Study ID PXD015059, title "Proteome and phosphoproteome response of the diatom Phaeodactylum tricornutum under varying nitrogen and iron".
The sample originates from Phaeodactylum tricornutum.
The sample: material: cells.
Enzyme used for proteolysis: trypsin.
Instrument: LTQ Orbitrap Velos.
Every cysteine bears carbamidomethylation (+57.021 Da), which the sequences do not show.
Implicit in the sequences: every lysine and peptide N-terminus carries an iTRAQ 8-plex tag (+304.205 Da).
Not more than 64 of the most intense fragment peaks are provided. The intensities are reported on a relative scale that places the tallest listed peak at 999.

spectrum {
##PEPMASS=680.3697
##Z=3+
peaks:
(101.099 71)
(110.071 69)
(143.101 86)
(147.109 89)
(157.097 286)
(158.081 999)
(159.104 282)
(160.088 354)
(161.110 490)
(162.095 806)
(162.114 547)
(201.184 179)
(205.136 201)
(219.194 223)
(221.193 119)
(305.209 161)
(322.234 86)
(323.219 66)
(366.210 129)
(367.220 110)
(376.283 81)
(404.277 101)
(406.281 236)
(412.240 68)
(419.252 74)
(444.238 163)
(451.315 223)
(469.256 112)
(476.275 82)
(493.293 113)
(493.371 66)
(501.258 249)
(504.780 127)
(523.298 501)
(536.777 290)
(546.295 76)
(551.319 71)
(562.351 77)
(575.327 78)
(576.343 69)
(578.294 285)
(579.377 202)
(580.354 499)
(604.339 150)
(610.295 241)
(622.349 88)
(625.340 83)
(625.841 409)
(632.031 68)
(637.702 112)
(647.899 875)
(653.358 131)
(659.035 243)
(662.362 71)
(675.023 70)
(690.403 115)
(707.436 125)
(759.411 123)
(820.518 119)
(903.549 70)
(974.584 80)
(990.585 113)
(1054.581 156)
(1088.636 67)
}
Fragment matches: imm. H (110.071), intact tag (305.209), a1 (376.283), b1 (404.277), b5^2 (444.238), y1 (451.315), b6^2 (501.258), b7^2 (536.777), b2 (551.319), y2-NH3 (562.351), y2 (579.377), b3-H2O (604.339), b8^2 (610.295), b3 (622.349), p-CH4SO^3 (659.035), y3-NH3 (690.403), y3 (707.436), b4 (759.411), y4 (820.518), y5-CH4SO (903.549), y6-CH4SO (974.584), y7-CH4SO (1088.636)
What it could be:
1) VM(+15.99)AHQNAM(+15.99)LQQK [99%]
Mods: oxidation on M2 and oxidation on M8; Theoretical neutral mass: 2038.0913 Da; Mass error: -2.0 ppm; Bonds covered: 11 of 11; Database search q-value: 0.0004; From protein: Uncharacterized protein (PHATRDRAFT_49838, B7GC08); Residues whose order the peaks leave open: none